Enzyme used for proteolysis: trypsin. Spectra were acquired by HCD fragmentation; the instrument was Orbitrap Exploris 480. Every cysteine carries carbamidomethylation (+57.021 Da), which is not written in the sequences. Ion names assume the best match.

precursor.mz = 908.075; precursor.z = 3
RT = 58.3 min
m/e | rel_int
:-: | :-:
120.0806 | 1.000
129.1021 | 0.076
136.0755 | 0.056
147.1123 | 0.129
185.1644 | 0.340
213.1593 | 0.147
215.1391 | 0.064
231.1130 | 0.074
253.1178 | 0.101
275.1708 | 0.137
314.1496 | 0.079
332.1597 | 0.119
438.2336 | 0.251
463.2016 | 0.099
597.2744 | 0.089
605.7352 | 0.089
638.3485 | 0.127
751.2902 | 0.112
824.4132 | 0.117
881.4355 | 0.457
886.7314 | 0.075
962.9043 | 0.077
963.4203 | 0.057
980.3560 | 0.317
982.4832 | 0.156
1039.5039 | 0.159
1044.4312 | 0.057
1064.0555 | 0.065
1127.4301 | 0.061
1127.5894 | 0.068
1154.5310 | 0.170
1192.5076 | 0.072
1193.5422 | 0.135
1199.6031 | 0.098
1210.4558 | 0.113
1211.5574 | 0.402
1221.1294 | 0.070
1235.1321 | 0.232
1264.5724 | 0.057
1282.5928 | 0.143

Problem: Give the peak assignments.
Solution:
y1+ +K	147.1123
y3+ +GA	275.1708
y4+ +Y	438.2336
y6+ +SI	638.3485
y8+ +GE	824.4132
y9+ +G	881.4355
y10+ +T	982.4832
y11+ +G	1039.5039
y12+ +N(deam)	1154.5310
y13+ +G	1211.5574
y14+ +A	1282.5928
b2+ +VI	213.1593
b11+	1192.5076
y1-H2O+	129.1021
y13-H2O+	1193.5422
y13-H2O++	597.2744
y14-H2O+	1264.5724
a2+	185.1644
internal-PSF-H2O	314.1496
internal-PSF	332.1597
internal-PSFM	463.2016
internal-PSFMCQ	751.2902
Imm-F	120.0806
Imm-Y	136.0755

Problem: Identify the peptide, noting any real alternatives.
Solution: VIPSFMCQGGDFTAGN(deam)GTGGESIYGAK
P(correct): 0.99
Other candidates: none found

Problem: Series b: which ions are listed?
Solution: b2 and b11.